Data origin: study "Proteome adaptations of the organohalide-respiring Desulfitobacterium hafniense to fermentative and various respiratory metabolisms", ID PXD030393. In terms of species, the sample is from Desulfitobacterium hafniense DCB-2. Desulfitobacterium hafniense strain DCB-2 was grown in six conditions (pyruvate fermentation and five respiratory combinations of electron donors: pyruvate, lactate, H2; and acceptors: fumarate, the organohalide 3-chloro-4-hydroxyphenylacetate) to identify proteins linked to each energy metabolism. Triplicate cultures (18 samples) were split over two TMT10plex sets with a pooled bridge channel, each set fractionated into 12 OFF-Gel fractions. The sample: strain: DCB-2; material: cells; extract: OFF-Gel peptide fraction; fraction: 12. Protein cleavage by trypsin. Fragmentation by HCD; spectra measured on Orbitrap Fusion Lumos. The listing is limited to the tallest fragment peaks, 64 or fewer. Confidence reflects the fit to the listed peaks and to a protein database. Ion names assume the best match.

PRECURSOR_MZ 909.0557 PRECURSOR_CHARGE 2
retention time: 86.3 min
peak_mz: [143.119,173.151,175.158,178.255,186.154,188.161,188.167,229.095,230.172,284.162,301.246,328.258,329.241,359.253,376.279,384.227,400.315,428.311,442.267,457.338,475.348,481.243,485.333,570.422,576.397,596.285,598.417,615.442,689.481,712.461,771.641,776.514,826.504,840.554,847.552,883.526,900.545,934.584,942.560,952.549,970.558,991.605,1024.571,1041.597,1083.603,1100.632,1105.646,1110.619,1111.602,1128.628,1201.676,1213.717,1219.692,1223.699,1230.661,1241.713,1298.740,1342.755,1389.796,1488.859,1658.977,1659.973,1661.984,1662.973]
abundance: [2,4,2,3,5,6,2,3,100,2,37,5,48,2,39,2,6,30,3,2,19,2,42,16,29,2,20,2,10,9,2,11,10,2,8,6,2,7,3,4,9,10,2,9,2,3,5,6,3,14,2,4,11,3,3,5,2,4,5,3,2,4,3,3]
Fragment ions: y1 +K(tmt) = 376.279, y2 +V = 475.348, y3 +T = 576.397, y4 +I = 689.481, y5 +S = 776.514, y6 +A = 847.552, y7 +S = 934.584, y8 +G = 991.605, y9 +N = 1105.646, y10 +N = 1219.692, y12 +GI = 1389.796, y13 +V = 1488.859, b1 +(tmt)-V = 329.241, b2 +V = 428.311, b3 +G = 485.333, b4 +I = 598.417, b5 +N = 712.461, b6 +N = 826.504, b7 +G = 883.526, b8 +S = 970.558, b9 +A = 1041.597, b10 +S = 1128.628, b11 +I = 1241.713, b12 +T = 1342.755, y1-NH3 = 359.253, y10-H2O = 1201.676, b8-H2O = 952.549, b9-NH3 = 1024.571, b10-H2O = 1110.619, b10-NH3 = 1111.602, b11-H2O = 1223.699, a1 = 301.246, a2 = 400.315, a3 = 457.338, a4 = 570.422, a8 = 942.560, a10 = 1100.632, a11 = 1213.717, parent-NH3++ = 900.545, internal NN = 229.095, internal VGIN = 384.227, cleaved tag = 230.172
First choice: (tmt)-VVGINNGSASITVK(tmt)
Assignment confidence: firm
Formula: C74[13C]8H143N19[15N]2O24
Intensity explained: 90%
Bonds covered: 13 of 13
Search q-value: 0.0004
Source protein: Ig domain protein group 2 domain protein (Dhaf_4728, B8FYX1)
Protein positions: 388-401
Taxon: Desulfitobacterium hafniense
Order taken from the database: none